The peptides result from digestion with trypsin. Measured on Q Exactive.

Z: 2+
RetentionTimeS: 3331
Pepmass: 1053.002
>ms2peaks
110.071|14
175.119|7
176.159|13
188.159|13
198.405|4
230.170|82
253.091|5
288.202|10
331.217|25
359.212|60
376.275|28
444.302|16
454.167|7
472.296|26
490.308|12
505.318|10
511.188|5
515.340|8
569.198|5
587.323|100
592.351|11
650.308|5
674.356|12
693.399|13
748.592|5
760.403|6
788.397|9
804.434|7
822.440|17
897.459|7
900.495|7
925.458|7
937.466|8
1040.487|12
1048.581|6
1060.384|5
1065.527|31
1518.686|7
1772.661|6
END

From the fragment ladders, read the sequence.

Precursor m/z = 1053.002, charge = 2+, neutral mass = 2103.989 Da.

y series, read from the C-terminus, beginning at water plus a proton (19.018):
y1 376.275: +357.257 = K(+229.16)
y2 505.318: +129.043 = E
y3 592.351: +87.033 = S
y4 693.399: +101.048 = T
y5 822.440: +129.041 = E
y6 937.466: +115.026 = D
y? 1065.527: +128.061 = possibly Q, or A + G (order not shown)
y? 1518.686: +453.159 = an unread stretch
Last y ion to MH+: 586.31 = an unread stretch

b series read N-terminus first; origin at a proton (1.007):
b1 359.212: +358.205 = E with the terminal +229.16
b2 472.296: +113.084 = L/I
b3 587.323: +115.027 = a mass that would fit D
b4 674.356: +87.033 = S
b5 788.397: +114.041 = N
b6 925.458: +137.061 = H
b7 1040.487: +115.029 = D

What the steps support is (tmt)-EL<gap 115.027>SNHD<gap 128.061>DETSEK(tmt); they leave the rest open. Leu and Ile weigh the same, so both are written L.

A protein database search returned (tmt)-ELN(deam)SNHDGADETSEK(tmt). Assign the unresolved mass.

The gap of 115.027 is N(deam), calculated 115.027.
The gap of 128.061 is GA, calculated 128.059.
Its calculated mass is 2103.996 Da, and the precursor gives 2103.989.

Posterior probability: 99%
Assignments: [(376.275, "y1+"), (505.318, "y2+"), (592.351, "y3+"), (693.399, "y4+"), (822.440, "y5+"), (937.466, "y6+"), (1065.527, "y8+"), (1518.686, "y12+"), (359.212, "b1+"), (472.296, "b2+"), (587.323, "b3+"), (674.356, "b4+"), (788.397, "b5+"), (925.458, "b6+"), (1040.487, "b7+"), (804.434, "y5-H2O+"), (650.308, "y10-H2O++"), (331.217, "a1+"), (444.302, "a2+"), (760.403, "a5+"), (897.459, "a6+"), (253.091, "HD internal"), (454.167, "N(deam)SNH internal"), (110.071, "H immonium"), (230.170, "tag ion")]